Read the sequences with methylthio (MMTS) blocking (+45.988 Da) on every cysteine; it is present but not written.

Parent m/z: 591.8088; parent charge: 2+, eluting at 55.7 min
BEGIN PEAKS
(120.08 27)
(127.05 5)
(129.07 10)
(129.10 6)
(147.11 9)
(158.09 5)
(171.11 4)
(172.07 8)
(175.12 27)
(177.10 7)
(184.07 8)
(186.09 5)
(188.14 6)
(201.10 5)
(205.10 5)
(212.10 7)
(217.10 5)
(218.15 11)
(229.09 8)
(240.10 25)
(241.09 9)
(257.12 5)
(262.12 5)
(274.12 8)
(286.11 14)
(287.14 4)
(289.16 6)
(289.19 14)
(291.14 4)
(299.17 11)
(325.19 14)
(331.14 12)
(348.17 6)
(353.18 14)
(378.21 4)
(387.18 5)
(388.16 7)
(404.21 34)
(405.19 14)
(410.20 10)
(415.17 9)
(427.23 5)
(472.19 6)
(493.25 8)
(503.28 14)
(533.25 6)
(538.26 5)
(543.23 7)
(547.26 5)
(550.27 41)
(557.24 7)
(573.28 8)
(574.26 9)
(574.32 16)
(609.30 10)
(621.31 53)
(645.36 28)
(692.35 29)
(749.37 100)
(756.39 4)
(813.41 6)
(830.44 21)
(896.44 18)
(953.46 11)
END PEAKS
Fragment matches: y1-H2O at 129.10 | y1 at 147.11 | y2 at 218.15 | y6-NH3²⁺ at 353.18 | b6 at 574.32 | y5 at 609.30
Rank 1: KTGSSLIT[Phospho]PAK
Confidence: 0.40

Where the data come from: Organism of origin: Marchantia polymorpha. Cleavage enzyme: trypsin. The spectra come from Orbitrap Exploris 480, and fragmentation was by HCD.